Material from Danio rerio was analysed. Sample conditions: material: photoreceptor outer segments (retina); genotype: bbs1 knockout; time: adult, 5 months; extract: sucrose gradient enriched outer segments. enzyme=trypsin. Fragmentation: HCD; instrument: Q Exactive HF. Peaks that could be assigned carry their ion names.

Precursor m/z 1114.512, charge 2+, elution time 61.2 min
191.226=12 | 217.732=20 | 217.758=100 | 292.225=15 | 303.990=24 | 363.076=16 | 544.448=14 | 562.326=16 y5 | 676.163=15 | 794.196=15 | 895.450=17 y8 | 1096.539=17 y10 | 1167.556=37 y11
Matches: {"DLNGQADSLM(ox)ASNAFDTSQVK": "tentative"}